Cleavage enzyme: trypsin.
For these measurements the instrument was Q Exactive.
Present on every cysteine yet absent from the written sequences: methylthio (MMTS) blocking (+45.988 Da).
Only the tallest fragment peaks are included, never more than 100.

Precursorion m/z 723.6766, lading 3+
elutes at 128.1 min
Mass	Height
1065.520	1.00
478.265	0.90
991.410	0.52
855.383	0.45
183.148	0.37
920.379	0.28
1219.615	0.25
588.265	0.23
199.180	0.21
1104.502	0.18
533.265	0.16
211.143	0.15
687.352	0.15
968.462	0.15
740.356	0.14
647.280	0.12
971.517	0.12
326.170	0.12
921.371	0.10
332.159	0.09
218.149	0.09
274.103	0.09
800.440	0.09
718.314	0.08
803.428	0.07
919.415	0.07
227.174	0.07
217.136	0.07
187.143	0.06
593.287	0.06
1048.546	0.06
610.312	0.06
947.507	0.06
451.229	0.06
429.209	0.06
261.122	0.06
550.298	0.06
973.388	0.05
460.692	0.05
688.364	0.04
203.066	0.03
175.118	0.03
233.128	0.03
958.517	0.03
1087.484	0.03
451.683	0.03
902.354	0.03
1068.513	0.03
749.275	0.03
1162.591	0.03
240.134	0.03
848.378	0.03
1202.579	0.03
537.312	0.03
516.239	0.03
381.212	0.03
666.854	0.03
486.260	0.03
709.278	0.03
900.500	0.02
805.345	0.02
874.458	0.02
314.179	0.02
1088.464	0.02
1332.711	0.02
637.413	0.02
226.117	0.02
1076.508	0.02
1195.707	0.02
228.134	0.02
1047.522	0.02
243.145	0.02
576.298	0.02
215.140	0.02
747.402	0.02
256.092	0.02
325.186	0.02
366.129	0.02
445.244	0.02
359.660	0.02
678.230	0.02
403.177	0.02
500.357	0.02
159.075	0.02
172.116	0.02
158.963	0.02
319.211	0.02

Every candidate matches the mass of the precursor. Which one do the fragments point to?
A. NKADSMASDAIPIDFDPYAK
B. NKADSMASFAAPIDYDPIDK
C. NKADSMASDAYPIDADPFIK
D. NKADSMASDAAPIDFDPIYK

Result: A, NKADSMASDAIPIDFDPYAK. Number of matched b and y ions: 22 for A, 9 for B, 12 for C and 12 for D.

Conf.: 0.99
Annotated peaks: int AS 159.075; int IP-CO 183.148; int DS 203.066; int IP 211.143; y2 218.149; b2-NH3 226.117; int PY-CO 233.128; b2 243.145; int ADS-H2O 256.092; int PY 261.122; int ADS 274.103; b3 314.179; int PID 326.170; int PYA 332.159; b7 2+ 359.660; y3 381.212; b8 2+ 403.177; b4 429.209; b9-H2O 2+ 451.683; b9 2+ 460.692; y4 478.265; b5 516.239; y9 2+ 533.265; int PIDFD 588.265; y5 593.287; b6 647.280; b7 718.314; y6 740.356; b8 805.345; y7 855.383; b9-H2O 902.354; y17-H2O 2+ 919.415; b9 920.379; y8 968.462; b10-H2O 973.388; b10 991.410; y9-H2O 1047.522; y9 1065.520; b11 1104.502